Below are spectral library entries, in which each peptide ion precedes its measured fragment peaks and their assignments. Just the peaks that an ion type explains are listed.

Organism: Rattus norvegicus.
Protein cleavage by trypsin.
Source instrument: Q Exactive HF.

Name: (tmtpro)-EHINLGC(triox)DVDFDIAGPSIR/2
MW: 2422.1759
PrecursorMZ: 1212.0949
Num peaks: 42
110.071 27 imm H
175.119 297 y1
288.203 73 y2
305.214 48 cleaved tag
375.235 38 y3
406.262 86 a1
434.257 516 b1
455.261 64 y4-NH3
472.287 370 y4
512.282 97 y5-NH3
529.309 910 y5
543.321 173 a2
571.316 748 b2
583.319 35 y6-NH3
600.346 835 y6
656.405 222 a3
684.400 637 b3
713.430 845 y7
770.447 60 a4
798.442 579 b4
811.429 32 y8-NH3
828.457 549 y8
883.531 126 a5
911.526 384 b5
951.522 33 b6-NH3
957.515 25 y9-H2O
968.548 446 b6
975.525 830 y9
1072.543 51 y10-H2O
1073.528 31 y10-NH3
1090.552 999 y10
1189.621 544 y11
1217.543 48 b8-NH3
1234.568 215 b8
1286.637 58 y12-H2O
1287.625 55 y12-NH3
1304.647 954 y12
1333.637 62 b9
1448.664 93 b10
1455.641 54 y13
1595.732 24 b11
1710.759 59 b12
Est. probability: 90%

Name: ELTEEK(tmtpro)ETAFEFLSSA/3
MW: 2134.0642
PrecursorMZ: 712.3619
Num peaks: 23
120.081 999 imm F
159.076 73 y2-H2O
177.087 310 y2
246.108 69 y3-H2O
264.119 86 y3
305.215 44 cleaved tag
1034.569 145 b6
1145.600 156 b7-H2O
1163.613 283 b7
1246.650 130 b8-H2O
1264.659 145 b8
1307.702 56 a9
1317.685 129 b9-H2O
1335.697 185 b9
1454.770 88 a10
1464.749 153 b10-H2O
1482.765 136 b10
1583.812 83 a11
1593.796 122 b11-H2O
1611.808 250 b11
1730.883 60 a12
1740.867 50 b12-H2O
1758.875 108 b12
Est. probability: 99%

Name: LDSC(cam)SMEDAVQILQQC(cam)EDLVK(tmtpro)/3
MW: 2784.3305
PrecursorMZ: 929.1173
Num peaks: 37
214.155 32 int(QI-CO)
228.135 40 int(VQ)
229.119 40 b2
242.150 100 int(QI)
257.125 51 int(QQ)
272.070 51 int(C(cam)E-H2O)
290.082 39 int(C(cam)E)
305.215 56 cleaved tag
355.235 34 int(QIL)
370.209 36 int(LQQ)
405.108 109 int(C(cam)ED)
451.321 999 y1
518.192 32 int(C(cam)EDL)
533.167 34 int(QC(cam)ED)
550.389 639 y2
663.474 186 y3
778.500 248 y4
823.297 35 b7
889.534 31 y5-H2O
907.543 177 y5
938.324 75 b8
991.351 56 b9-H2O
1009.362 163 b9
1067.574 229 y6
1090.419 40 b10-H2O
1108.430 108 b10
1177.621 69 y7-H2O
1178.608 57 y7-NH3
1195.632 111 y7
1218.476 31 b11-H2O
1236.489 100 b11
1305.681 73 y8-H2O
1306.666 52 y8-NH3
1323.695 58 y8
1349.567 43 b12
1436.779 38 y9
1659.905 28 y11-H2O
Est. probability: 99%